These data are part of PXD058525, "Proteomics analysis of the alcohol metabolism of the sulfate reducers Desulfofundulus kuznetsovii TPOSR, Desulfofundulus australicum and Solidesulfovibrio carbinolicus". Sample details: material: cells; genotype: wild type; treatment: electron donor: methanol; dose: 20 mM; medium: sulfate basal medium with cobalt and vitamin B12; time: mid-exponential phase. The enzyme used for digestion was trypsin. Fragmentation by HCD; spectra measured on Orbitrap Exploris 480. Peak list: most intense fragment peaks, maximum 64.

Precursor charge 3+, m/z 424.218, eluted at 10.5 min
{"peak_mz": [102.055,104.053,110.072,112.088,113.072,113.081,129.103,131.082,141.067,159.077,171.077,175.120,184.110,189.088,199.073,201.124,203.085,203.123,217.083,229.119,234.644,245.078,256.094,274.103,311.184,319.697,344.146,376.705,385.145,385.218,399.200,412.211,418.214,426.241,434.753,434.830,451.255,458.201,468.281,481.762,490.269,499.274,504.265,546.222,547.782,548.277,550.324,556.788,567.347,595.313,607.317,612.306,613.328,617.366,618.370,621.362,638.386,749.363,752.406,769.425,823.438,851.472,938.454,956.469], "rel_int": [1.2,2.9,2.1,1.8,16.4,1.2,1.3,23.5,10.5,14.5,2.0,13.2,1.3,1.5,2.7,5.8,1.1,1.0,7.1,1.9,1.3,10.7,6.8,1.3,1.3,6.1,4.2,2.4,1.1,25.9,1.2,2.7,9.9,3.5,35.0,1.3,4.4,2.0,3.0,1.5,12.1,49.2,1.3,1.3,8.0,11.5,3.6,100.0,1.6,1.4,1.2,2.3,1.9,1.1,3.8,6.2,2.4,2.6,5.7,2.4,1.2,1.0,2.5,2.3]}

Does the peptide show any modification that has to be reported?
Nope.

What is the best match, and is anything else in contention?
* GTDEVMAVHRR - 99%

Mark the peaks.
y1 at 175.120 | y3 at 468.281 | y3²⁺ at 234.644 | y4 at 567.347 | y5 at 638.386 | y5²⁺ at 319.697 | y6 at 769.425 | y6²⁺ at 385.218 | y7²⁺ at 434.753 | y8²⁺ at 499.274 | y9²⁺ at 556.788 | y10²⁺ at 607.317 | b2 at 159.077 | b3 at 274.103 | y3-NH3 at 451.255 | y4-NH3 at 550.324 | y5-NH3 at 621.362 | y5-NH3²⁺ at 311.184 | y6-NH3 at 752.406 | y6-NH3²⁺ at 376.705 | y7-NH3 at 851.472 | y7-NH3²⁺ at 426.241 | y8-H2O²⁺ at 490.269 | y9-H2O²⁺ at 547.782 | y9-NH3²⁺ at 548.277 | b2-H2O at 141.067 | b3-H2O at 256.094 | a2 at 131.082 | parent-H2O³⁺ at 418.214 | TD-CO internal at 189.088 | TD-H2O internal at 199.073 | EV-CO internal at 201.124 | MA internal at 203.085 | TD internal at 217.083 | EV internal at 229.119 | DE internal at 245.078 | DEV internal at 344.146 | E immonium at 102.055 | M immonium at 104.053 | H immonium at 110.072 | R-NH3 immonium at 112.088

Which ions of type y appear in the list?
y1, y3, y4, y5, y6, y7, y8, y9 and y10.

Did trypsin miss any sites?
1, C-terminal to R10.

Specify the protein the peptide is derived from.
Phosphoenolpyruvate synthase (C3Y92_12885, A0A4P6HLI7, Solidesulfovibrio carbinolicus), residues 707 to 717.

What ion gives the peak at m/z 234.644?
m/z: 234.644 | Ion: y3²⁺ | Description: the last 3 residues (HRR), charge 2+